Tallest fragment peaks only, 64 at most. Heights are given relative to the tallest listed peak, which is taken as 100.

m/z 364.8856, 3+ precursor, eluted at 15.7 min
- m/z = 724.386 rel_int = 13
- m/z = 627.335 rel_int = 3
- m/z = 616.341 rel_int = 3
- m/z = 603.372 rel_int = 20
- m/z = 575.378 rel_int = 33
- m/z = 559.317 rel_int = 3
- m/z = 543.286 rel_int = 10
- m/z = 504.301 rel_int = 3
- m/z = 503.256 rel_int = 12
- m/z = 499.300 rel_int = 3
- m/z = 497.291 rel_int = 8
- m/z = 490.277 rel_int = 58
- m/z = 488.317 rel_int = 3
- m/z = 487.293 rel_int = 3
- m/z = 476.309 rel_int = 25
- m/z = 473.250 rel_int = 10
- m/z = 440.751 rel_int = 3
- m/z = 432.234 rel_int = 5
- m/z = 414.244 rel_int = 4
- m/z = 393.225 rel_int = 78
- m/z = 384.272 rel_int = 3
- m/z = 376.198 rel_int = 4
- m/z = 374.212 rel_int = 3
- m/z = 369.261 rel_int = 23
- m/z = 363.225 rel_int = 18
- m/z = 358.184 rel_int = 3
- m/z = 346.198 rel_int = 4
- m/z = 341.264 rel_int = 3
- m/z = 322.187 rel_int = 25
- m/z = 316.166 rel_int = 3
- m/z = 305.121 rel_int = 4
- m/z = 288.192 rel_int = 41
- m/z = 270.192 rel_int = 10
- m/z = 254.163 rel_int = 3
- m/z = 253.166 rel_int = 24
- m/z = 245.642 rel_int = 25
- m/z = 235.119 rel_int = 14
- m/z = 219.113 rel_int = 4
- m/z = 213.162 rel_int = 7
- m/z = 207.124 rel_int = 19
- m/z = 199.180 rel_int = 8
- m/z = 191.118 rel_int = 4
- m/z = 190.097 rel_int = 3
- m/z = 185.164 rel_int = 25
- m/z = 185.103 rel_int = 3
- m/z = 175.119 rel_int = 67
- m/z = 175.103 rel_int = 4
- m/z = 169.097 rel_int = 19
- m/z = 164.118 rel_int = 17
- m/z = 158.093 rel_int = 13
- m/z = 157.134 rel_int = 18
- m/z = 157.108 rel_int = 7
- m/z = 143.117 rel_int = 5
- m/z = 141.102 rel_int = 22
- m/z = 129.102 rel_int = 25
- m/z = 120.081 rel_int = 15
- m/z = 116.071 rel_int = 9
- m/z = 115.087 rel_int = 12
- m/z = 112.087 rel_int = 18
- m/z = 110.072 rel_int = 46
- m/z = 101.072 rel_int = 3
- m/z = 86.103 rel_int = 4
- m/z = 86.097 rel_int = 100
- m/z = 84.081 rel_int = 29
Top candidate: VIRPHPAFR
Match probability: 99%
Lower-ranked matches: none in contention
Formula: C51H81N17O10 | Monoisotopic mass: 1091.6352 Da | Precursor error: -0.2 ppm | Share of listed intensity explained: 70% | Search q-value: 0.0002 | Precursor neutral mass: 1091.635 Da | Order not shown by the fragments: none
Interpreted peaks: 86.10 [immonium L/I], 110.07 [immonium H], 112.09 [immonium R-NH3], 120.08 [immonium F], 141.10 [int. PA-CO], 157.11 [y1-H2O], 158.09 [y1-NH3], 169.10 [int. PA], 175.12 [y1], 185.16 [a2], 191.12 [int. AF-CO], 207.12 [int. PH-CO], 213.16 [b2], 219.11 [int. AF], 235.12 [int. PH], 245.64 [y4++], 254.16 [int. RP], 270.19 [int. IR], 316.17 [int. PAF], 322.19 [y2], 341.26 [a3], 369.26 [b3], 376.20 [y3-NH3], 393.23 [y3], 432.23 [y7-NH3++], 440.75 [y7++], 473.25 [y4-NH3], 490.28 [y4], 497.29 [y8++], 504.30 [int. IRPH], 575.38 [a5], 603.37 [b5], 627.34 [y5], 724.39 [y6]

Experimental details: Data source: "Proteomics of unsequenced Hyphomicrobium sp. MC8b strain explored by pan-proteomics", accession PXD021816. Organism(s): Hyphomicrobium sp. MC8b. Peptides were generated by digestion with trypsin. MS instrument: Q Exactive HF.